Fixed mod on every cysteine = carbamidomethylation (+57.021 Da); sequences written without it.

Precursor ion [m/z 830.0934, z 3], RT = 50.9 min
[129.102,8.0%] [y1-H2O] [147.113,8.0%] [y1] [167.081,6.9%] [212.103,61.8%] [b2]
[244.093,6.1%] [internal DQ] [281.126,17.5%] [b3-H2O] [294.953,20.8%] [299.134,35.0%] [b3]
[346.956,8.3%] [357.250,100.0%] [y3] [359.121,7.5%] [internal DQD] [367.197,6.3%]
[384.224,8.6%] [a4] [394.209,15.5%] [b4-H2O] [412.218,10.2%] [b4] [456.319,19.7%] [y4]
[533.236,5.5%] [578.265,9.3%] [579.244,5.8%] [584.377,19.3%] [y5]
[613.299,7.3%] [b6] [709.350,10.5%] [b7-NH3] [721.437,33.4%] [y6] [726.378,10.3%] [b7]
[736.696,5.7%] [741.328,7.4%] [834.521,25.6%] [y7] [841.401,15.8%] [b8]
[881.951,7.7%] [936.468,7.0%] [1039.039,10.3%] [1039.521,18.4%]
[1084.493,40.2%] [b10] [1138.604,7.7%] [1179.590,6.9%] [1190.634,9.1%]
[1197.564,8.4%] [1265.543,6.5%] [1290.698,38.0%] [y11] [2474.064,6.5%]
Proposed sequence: PNSLSNLDQDLPNNMIHQVPIK isolated at M+1 (90%)
Modified residues: none
Calculated mass: 2486.2588 Da
Matched intensity: 75%
Cleavages seen: 14 of 21
From protein: UDP-glucose:glycoprotein glucosyltransferase 1 (UGGT1, Q9NYU2)
Protein's organism: Homo sapiens
Residues whose order the peaks leave open: P1-N2, S5-N6, Q9-D10, P12-M15, P20-I21

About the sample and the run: Sample from Homo sapiens. The data were collected using HCD fragmentation.